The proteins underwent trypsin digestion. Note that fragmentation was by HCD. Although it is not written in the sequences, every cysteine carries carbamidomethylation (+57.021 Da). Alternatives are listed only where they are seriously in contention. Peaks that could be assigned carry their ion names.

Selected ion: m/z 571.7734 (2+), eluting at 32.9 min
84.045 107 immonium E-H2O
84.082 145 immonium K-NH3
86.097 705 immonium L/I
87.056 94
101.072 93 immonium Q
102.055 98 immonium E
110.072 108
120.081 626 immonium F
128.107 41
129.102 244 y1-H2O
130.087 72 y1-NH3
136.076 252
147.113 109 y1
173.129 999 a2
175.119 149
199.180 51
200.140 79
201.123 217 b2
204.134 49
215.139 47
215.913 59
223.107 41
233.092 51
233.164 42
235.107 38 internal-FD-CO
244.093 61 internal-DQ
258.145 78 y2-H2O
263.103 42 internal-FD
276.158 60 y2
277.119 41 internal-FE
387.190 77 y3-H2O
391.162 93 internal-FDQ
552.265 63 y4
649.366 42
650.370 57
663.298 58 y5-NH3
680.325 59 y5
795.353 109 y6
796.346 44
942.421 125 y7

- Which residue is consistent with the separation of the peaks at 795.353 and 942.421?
  Gap of 147.068 observed, consistent with residue mass 147.068 for phenylalanine (F).

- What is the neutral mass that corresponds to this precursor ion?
  1141.532 Da = 2 × (m/z − 1.00728).

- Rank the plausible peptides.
  SLFDQFEEK, high, 99%